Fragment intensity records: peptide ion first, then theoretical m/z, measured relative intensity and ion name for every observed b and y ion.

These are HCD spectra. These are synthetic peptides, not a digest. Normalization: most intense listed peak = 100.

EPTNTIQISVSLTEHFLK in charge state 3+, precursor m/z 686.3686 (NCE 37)
x=147.11, i=97.4, assignment=y1
x=260.20, i=33.6, assignment=y2
x=407.27, i=22.1, assignment=y3
x=544.32, i=45.1, assignment=y4
x=656.33, i=30.6, assignment=b6
x=673.37, i=26.5, assignment=y5
x=774.41, i=59.2, assignment=y6
x=887.50, i=22.3, assignment=y7
x=897.47, i=16.7, assignment=b8
x=974.53, i=100.0, assignment=y8
x=1073.60, i=36.6, assignment=y9
x=1160.63, i=54.7, assignment=y10

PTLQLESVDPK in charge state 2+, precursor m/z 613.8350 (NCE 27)
x=147.11, i=6.4, assignment=y1
x=199.11, i=16.9, assignment=b2
x=244.17, i=100.0, assignment=y2
x=312.19, i=5.2, assignment=b3
x=359.19, i=3.8, assignment=y3
x=440.25, i=11.3, assignment=b4
x=458.26, i=1.4, assignment=y4
x=514.78, i=2.5, assignment=y9++
x=545.29, i=5.5, assignment=y5
x=553.33, i=6.0, assignment=b5
x=565.31, i=1.5, assignment=y10++
x=674.34, i=9.6, assignment=y6
x=682.38, i=8.0, assignment=b6
x=769.41, i=3.7, assignment=b7
x=787.42, i=13.7, assignment=y7
x=868.48, i=2.0, assignment=b8
x=915.48, i=11.1, assignment=y8
x=983.50, i=40.7, assignment=b9
x=1028.56, i=16.0, assignment=y9
x=1129.61, i=8.1, assignment=y10

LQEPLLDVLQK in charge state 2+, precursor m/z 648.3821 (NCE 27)
x=147.11, i=3.9, assignment=y1
x=242.15, i=69.5, assignment=b2
x=275.17, i=2.4, assignment=y2
x=371.19, i=38.2, assignment=b3
x=388.26, i=4.1, assignment=y3
x=414.76, i=1.3, assignment=y7++
x=463.29, i=9.9, assignment=y8++
x=468.25, i=0.5, assignment=b4
x=487.32, i=6.8, assignment=y4
x=527.81, i=3.6, assignment=y9++
x=591.84, i=3.1, assignment=y10++
x=602.35, i=11.6, assignment=y5
x=694.41, i=1.7, assignment=b6
x=715.43, i=7.6, assignment=y6
x=809.44, i=0.6, assignment=b7
x=828.52, i=4.2, assignment=y7
x=908.51, i=2.5, assignment=b8
x=925.57, i=100.0, assignment=y8
x=1021.59, i=0.5, assignment=b9
x=1054.61, i=64.2, assignment=y9
x=1182.67, i=1.0, assignment=y10

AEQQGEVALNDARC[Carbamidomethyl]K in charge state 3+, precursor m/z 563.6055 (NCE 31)
x=147.11, i=43.5, assignment=y1
x=201.09, i=44.2, assignment=b2
x=307.14, i=5.3, assignment=y2
x=329.15, i=12.4, assignment=b3
x=438.72, i=16.6, assignment=y7++
x=463.24, i=4.7, assignment=y3
x=474.24, i=41.5, assignment=y8++
x=523.77, i=39.6, assignment=y9++
x=534.28, i=18.8, assignment=y4
x=588.30, i=14.7, assignment=y10++
x=616.81, i=100.0, assignment=y11++
x=649.31, i=8.9, assignment=y5
x=680.84, i=48.2, assignment=y12++
x=744.86, i=42.9, assignment=y13++
x=763.35, i=35.3, assignment=y6
x=809.39, i=7.8, assignment=y14++
x=876.44, i=19.7, assignment=y7
x=947.47, i=16.8, assignment=y8
x=1232.61, i=8.0, assignment=y11

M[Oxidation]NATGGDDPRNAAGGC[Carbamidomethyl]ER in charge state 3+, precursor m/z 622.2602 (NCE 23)
x=175.12, i=0.3, assignment=y1
x=262.09, i=9.3, assignment=b2
x=333.12, i=9.4, assignment=b3
x=434.17, i=4.3, assignment=b4
x=491.19, i=0.6, assignment=b5
x=495.73, i=0.2, assignment=y9++
x=521.21, i=0.2, assignment=y4
x=544.26, i=100.0, assignment=y10++
x=548.21, i=0.2, assignment=b6
x=578.24, i=1.3, assignment=y5
x=601.77, i=2.0, assignment=y11++
x=608.75, i=0.3, assignment=b12++
x=644.27, i=0.3, assignment=b13++
x=649.27, i=0.9, assignment=y6
x=659.28, i=0.9, assignment=y12++
x=663.24, i=0.8, assignment=b7
x=687.79, i=4.4, assignment=y13++
x=716.31, i=21.4, assignment=y14++
x=766.83, i=33.5, assignment=y15++
x=778.27, i=15.6, assignment=b8
x=802.35, i=15.7, assignment=y16++
x=834.35, i=0.2, assignment=y8
x=845.83, i=0.2, assignment=b17++
x=859.37, i=3.6, assignment=y17++

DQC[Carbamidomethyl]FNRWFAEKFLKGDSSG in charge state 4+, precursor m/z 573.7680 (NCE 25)
x=163.07, i=2.9, assignment=y2
x=244.09, i=19.2, assignment=b2
x=404.12, i=4.1, assignment=b3
x=405.70, i=1.7, assignment=y8++
x=411.17, i=2.6, assignment=b6++
x=469.75, i=1.5, assignment=y9++
x=504.21, i=1.6, assignment=b7++
x=543.28, i=4.2, assignment=y14+++
x=550.25, i=3.6, assignment=y6
x=581.29, i=9.1, assignment=y15+++
x=630.32, i=23.4, assignment=y16+++
x=643.32, i=6.9, assignment=y12++
x=663.33, i=3.1, assignment=y7
x=683.66, i=100.0, assignment=y17+++
x=726.35, i=1.6, assignment=y18+++
x=736.36, i=4.6, assignment=y13++
x=810.40, i=2.8, assignment=y8

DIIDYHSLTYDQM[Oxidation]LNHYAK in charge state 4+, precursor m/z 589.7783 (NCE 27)
x=147.11, i=4.5, assignment=y1
x=218.15, i=3.3, assignment=y2
x=229.12, i=20.0, assignment=b2
x=381.21, i=3.7, assignment=y3
x=510.75, i=4.3, assignment=y8++
x=518.27, i=3.2, assignment=y4
x=568.26, i=3.6, assignment=y9++
x=579.61, i=6.9, assignment=y14+++
x=632.32, i=5.9, assignment=y5
x=633.96, i=20.7, assignment=y15+++
x=649.80, i=3.8, assignment=y10++
x=672.30, i=29.0, assignment=y16+++
x=700.32, i=6.7, assignment=y11++
x=710.00, i=100.0, assignment=y17+++
x=745.40, i=6.2, assignment=y6
x=756.86, i=4.1, assignment=y12++
x=800.38, i=17.1, assignment=y13++
x=868.91, i=8.7, assignment=y14++
x=892.43, i=4.3, assignment=y7
x=950.44, i=4.1, assignment=y15++
x=1007.95, i=3.4, assignment=y16++
x=1020.49, i=0.9, assignment=y8
x=1135.52, i=1.4, assignment=y9

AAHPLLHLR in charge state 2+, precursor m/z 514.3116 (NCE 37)
x=175.12, i=34.2, assignment=y1
x=280.14, i=31.5, assignment=b3
x=288.20, i=3.0, assignment=y2
x=374.75, i=7.4, assignment=y6++
x=425.26, i=4.4, assignment=y3
x=443.27, i=5.7, assignment=y7++
x=538.35, i=7.6, assignment=y4
x=651.43, i=8.4, assignment=y5
x=748.48, i=100.0, assignment=y6

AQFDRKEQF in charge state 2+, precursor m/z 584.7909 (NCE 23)
x=166.09, i=5.2, assignment=y1
x=200.10, i=47.8, assignment=b2
x=294.14, i=17.4, assignment=y2
x=347.17, i=6.1, assignment=b3
x=423.19, i=3.7, assignment=y3
x=438.22, i=5.3, assignment=b7++
x=462.20, i=14.1, assignment=b4
x=485.24, i=30.3, assignment=y7++
x=502.25, i=100.0, assignment=b8++
x=549.27, i=13.3, assignment=y8++
x=551.28, i=3.0, assignment=y4
x=618.30, i=8.0, assignment=b5
x=707.38, i=32.4, assignment=y5
x=746.39, i=20.9, assignment=b6
x=822.41, i=13.7, assignment=y6
x=875.44, i=35.1, assignment=b7
x=969.48, i=50.4, assignment=y7

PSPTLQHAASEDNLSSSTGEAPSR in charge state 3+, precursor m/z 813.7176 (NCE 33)
x=175.12, i=7.3, assignment=y1
x=185.09, i=36.2, assignment=b2
x=262.15, i=1.4, assignment=y2
x=282.14, i=2.0, assignment=b3
x=359.20, i=26.5, assignment=y3
x=381.20, i=7.9, assignment=b7++
x=383.19, i=4.0, assignment=b4
x=416.72, i=3.9, assignment=b8++
x=430.24, i=42.0, assignment=y4
x=452.24, i=4.3, assignment=b9++
x=495.75, i=1.7, assignment=b10++
x=496.28, i=3.6, assignment=b5
x=546.27, i=1.9, assignment=y11++
x=559.28, i=13.0, assignment=y5
x=560.28, i=8.3, assignment=b11++
x=616.30, i=49.7, assignment=y6
x=617.79, i=16.2, assignment=b12++
x=624.34, i=7.5, assignment=b6
x=660.80, i=6.9, assignment=y13++
x=674.81, i=31.8, assignment=b13++
x=717.35, i=47.2, assignment=y7
x=731.35, i=10.5, assignment=b14++
x=761.39, i=9.3, assignment=b7
x=804.38, i=42.8, assignment=y8
x=832.43, i=7.6, assignment=b8
x=891.42, i=67.5, assignment=y9
x=903.47, i=7.7, assignment=b9
x=908.41, i=8.2, assignment=y18++
x=978.45, i=100.0, assignment=y10
x=990.50, i=3.1, assignment=b10
x=1091.53, i=10.7, assignment=y11
x=1128.03, i=7.4, assignment=y22++
x=1171.55, i=3.0, assignment=y23++
x=1205.58, i=6.7, assignment=y12
x=1234.57, i=7.3, assignment=b12
x=1348.61, i=10.4, assignment=b13
x=1536.68, i=5.2, assignment=y15
x=1607.71, i=4.7, assignment=y16
x=1678.75, i=3.0, assignment=y17

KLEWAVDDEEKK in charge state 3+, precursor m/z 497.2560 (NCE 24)
x=138.11, i=2.1, assignment=y2++
x=147.11, i=6.2, assignment=y1
x=242.19, i=3.9, assignment=b2
x=267.15, i=6.2, assignment=y4++
x=275.21, i=22.5, assignment=y2
x=279.16, i=1.5, assignment=b4++
x=314.68, i=5.6, assignment=b5++
x=324.66, i=27.6, assignment=y5++
x=364.21, i=4.2, assignment=b6++
x=371.23, i=6.1, assignment=b3
x=382.18, i=31.3, assignment=y6++
x=404.25, i=6.0, assignment=y3
x=421.72, i=1.3, assignment=b7++
x=431.71, i=29.4, assignment=y7++
x=467.23, i=7.6, assignment=y8++
x=533.29, i=8.3, assignment=y4
x=557.31, i=11.2, assignment=b4
x=560.27, i=13.9, assignment=y9++
x=608.28, i=3.8, assignment=b10++
x=624.79, i=23.1, assignment=y10++
x=628.35, i=100.0, assignment=b5
x=648.32, i=25.7, assignment=y5
x=672.33, i=2.2, assignment=b11++
x=681.33, i=52.7, assignment=y11++
x=727.41, i=14.2, assignment=b6
x=763.35, i=93.6, assignment=y6
x=842.44, i=9.3, assignment=b7
x=862.42, i=18.7, assignment=y7
x=933.45, i=3.6, assignment=y8
x=957.47, i=4.8, assignment=b8
x=1086.51, i=2.3, assignment=b9
x=1119.53, i=1.7, assignment=y9
x=1215.55, i=2.6, assignment=b10

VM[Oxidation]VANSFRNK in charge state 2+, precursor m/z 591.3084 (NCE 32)
x=147.11, i=67.3, assignment=y1
x=247.11, i=100.0, assignment=b2
x=261.16, i=10.8, assignment=y2
x=346.18, i=25.1, assignment=b3
x=417.22, i=10.3, assignment=b4
x=418.72, i=11.3, assignment=y7++
x=541.77, i=31.2, assignment=y9++
x=651.36, i=40.3, assignment=y5
x=765.40, i=59.4, assignment=y6
x=836.44, i=92.0, assignment=y7
x=935.51, i=89.5, assignment=y8

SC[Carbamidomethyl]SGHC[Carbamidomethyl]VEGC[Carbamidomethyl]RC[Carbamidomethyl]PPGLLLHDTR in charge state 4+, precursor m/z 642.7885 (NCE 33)
x=175.12, i=10.9, assignment=y1
x=248.07, i=16.6, assignment=b2
x=264.63, i=45.9, assignment=y4++
x=276.17, i=100.0, assignment=y2
x=321.17, i=18.5, assignment=y5++
x=377.71, i=10.8, assignment=y6++
x=391.19, i=26.0, assignment=y3
x=484.17, i=11.8, assignment=b12+++
x=528.25, i=77.3, assignment=y4
x=529.18, i=7.2, assignment=b5
x=551.28, i=5.1, assignment=y14+++
x=559.82, i=4.2, assignment=y10++
x=567.88, i=2.7, assignment=b15+++
x=641.34, i=55.2, assignment=y5
x=680.66, i=4.7, assignment=y17+++
x=689.21, i=4.9, assignment=b6
x=725.76, i=21.4, assignment=b12++
x=726.34, i=12.9, assignment=y18+++
x=745.35, i=9.8, assignment=y19+++
x=754.42, i=18.0, assignment=y6
x=765.00, i=6.5, assignment=b20+++
x=774.36, i=18.8, assignment=y20+++
x=826.41, i=10.2, assignment=y14++
x=851.32, i=52.2, assignment=b15++
x=890.93, i=7.3, assignment=y15++
x=907.86, i=58.8, assignment=b16++
x=917.32, i=4.8, assignment=b8
x=940.47, i=10.0, assignment=y16++
x=964.41, i=29.6, assignment=b17++
x=1020.48, i=16.9, assignment=y17++

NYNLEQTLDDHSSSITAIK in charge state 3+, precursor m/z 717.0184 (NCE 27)
x=147.11, i=15.8, assignment=y1
x=278.11, i=43.2, assignment=b2
x=392.16, i=19.0, assignment=b3
x=505.24, i=7.2, assignment=b4
x=587.29, i=15.2, assignment=y11++
x=643.83, i=14.0, assignment=y12++
x=694.36, i=20.5, assignment=y13++
x=758.39, i=12.0, assignment=y14++
x=822.91, i=59.2, assignment=y15++
x=879.45, i=53.0, assignment=y16++
x=936.47, i=100.0, assignment=y17++
x=1173.57, i=12.3, assignment=y11
x=1387.71, i=9.0, assignment=y13